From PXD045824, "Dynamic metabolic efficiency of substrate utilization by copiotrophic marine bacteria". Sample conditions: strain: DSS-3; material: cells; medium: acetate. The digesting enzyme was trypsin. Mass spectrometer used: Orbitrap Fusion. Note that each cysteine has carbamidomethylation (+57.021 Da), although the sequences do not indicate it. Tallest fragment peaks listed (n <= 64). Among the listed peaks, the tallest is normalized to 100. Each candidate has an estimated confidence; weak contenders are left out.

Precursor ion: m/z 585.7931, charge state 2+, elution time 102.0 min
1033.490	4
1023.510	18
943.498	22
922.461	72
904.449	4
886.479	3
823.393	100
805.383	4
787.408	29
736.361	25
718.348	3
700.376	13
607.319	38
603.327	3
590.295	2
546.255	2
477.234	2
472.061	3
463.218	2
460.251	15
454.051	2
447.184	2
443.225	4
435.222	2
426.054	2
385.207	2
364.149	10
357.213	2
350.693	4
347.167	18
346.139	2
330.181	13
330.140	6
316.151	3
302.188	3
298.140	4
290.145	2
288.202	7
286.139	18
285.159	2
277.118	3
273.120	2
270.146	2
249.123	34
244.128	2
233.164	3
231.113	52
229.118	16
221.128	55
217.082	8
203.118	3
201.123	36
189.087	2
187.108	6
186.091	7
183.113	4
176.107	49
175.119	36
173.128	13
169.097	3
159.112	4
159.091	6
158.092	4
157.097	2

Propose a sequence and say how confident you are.
FTVSEFIGDR
How sure: very high

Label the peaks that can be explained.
{"y1-NH3": 158.09, "internal VS-CO": 159.11, "internal VS-H2O": 169.10, "internal TV-CO": 173.13, "y1": 175.12, "internal TV-H2O": 183.11, "internal VS": 187.11, "internal SE-CO": 189.09, "internal TV": 201.12, "internal SE": 217.08, "a2": 221.13, "b2-H2O": 231.11, "b2": 249.12, "y2-NH3": 273.12, "internal EF": 277.12, "internal IGD": 286.14, "y2": 290.15, "internal VSE-H2O": 298.14, "internal VSE": 316.15, "y3-NH3": 330.14, "b3-H2O": 330.18, "internal SEF-H2O": 346.14, "y3": 347.17, "internal SEF": 364.15, "b4": 435.22, "y4-NH3": 443.23, "y4": 460.25, "internal VSEF": 463.22, "internal SEFI": 477.23, "b5-H2O": 546.26, "y5-NH3": 590.30, "y5": 607.32, "y6-H2O": 718.35, "y6": 736.36, "y7-H2O": 805.38, "y7": 823.39, "y8-H2O": 904.45, "y8": 922.46, "y9": 1023.51}